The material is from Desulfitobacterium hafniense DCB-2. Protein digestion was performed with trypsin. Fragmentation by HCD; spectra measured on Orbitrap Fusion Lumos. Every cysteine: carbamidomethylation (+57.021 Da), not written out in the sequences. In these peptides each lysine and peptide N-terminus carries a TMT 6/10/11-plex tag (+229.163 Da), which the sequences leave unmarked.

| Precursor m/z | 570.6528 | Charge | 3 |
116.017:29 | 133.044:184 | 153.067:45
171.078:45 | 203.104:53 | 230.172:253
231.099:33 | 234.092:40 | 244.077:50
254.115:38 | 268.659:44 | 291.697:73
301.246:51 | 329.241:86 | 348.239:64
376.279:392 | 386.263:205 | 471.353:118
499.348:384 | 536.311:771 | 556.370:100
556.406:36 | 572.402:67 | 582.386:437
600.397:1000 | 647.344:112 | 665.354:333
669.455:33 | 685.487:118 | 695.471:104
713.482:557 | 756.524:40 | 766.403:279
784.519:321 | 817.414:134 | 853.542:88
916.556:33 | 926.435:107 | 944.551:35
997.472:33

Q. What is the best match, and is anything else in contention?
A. VGITLACTECK [99%]

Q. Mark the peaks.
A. immonium C(cam) 133.044, int. TE-CO 203.104, cleaved tag 230.172, int. TE 231.099, y2++ 268.659, a1 301.246, b1 329.241, y1 376.279, b2 386.263, a3 471.353, b3 499.348, y2 536.311, a4 572.402, b4-H2O 582.386, b4 600.397, y3-H2O 647.344, y3 665.354, a5 685.487, b5-H2O 695.471, b5 713.482, a6 756.524, y4 766.403, b6 784.519, a7 916.556, y5 926.435, b7 944.551, y6 997.472

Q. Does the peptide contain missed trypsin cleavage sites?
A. None.